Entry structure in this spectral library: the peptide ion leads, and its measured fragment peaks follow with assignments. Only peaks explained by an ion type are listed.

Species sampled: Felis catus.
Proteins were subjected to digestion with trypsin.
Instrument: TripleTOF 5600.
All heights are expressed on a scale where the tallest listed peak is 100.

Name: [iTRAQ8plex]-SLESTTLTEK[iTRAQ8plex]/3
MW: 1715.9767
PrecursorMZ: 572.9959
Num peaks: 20
102.055 18 imm E
185.092 23 internal TT-H2O
203.103 18 internal TT
392.247 75 b1+
451.316 100 y1+
477.337 19 a2+
487.310 37 b2-H2O+
505.328 92 b2+
562.350 34 y2-H2O+
580.368 40 y2+
606.378 19 a3+
634.362 99 b3+
681.419 55 y3+
703.393 28 b4-H2O+
721.401 48 b4+
794.490 25 y4+
804.445 46 b5-H2O+
822.435 18 b5+
905.485 48 b6-H2O+
923.487 22 b6+
Posterior probability: 0.99

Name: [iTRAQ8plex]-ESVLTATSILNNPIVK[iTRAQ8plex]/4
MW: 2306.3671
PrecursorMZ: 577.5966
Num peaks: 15
305.210 19 intact tag
434.250 30 b1+
451.318 99 y1+
503.271 34 b2-H2O+
521.283 75 b2+
550.384 100 y2+
592.351 21 a3+
602.350 20 b3-H2O+
620.351 78 b3+
733.445 39 b4+
760.522 35 y4+
816.479 17 b5-H2O+
834.490 17 b5+
905.524 10 b6+
1075.609 12 b8-H2O+
Posterior probability: 0.99